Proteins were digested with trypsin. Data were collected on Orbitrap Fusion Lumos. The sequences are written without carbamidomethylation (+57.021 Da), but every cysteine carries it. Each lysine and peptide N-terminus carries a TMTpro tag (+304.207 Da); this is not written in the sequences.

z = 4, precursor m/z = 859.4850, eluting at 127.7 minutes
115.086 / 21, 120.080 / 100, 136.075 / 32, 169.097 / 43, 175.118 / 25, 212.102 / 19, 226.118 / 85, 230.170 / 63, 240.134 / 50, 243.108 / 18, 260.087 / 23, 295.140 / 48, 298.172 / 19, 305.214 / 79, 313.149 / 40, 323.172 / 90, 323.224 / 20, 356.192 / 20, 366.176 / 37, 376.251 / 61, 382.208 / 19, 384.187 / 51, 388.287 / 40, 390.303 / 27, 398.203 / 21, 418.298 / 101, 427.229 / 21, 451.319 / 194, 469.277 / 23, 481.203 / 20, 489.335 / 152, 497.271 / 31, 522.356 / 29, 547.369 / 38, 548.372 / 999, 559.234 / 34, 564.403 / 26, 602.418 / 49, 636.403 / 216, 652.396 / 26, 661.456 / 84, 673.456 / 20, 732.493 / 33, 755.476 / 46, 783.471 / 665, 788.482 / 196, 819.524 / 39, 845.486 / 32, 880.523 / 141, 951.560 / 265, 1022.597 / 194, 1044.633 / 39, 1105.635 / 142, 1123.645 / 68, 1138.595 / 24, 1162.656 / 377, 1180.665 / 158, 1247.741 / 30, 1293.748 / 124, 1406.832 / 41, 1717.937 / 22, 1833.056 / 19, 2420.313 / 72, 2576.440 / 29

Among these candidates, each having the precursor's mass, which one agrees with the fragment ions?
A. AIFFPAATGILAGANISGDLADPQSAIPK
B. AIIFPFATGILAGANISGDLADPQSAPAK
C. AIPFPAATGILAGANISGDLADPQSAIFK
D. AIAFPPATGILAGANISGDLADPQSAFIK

A fits best. Compare the matched b and y ions: 18 for A, 5 for B, 3 for C and 4 for D.

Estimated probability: 0.99
Assigned peaks: Imm-F = 120.080, internal-PA = 169.097, internal-PQ = 226.118, internal-PAA = 240.134, internal-GAN = 243.108, internal-SGD = 260.087, internal-PQS-18 = 295.140, whole tag = 305.214, internal-PQS = 313.149, internal-GANI = 356.192, b1 = 376.251, internal-PQSA = 384.187, internal-PAATG = 398.203, y1 = 451.319, b2 = 489.335, internal-PQSAI = 497.271, y2 = 548.372, b3 = 636.403, y3 = 661.456, y4 = 732.493, a4 = 755.476, b4 = 783.471, y5 = 819.524, b5 = 880.523, b6 = 951.560, b7 = 1022.597, y7 = 1044.633, b8-18 = 1105.635, b8 = 1123.645, b9-18 = 1162.656, b9 = 1180.665, b10 = 1293.748, b11 = 1406.832, b16 = 1833.056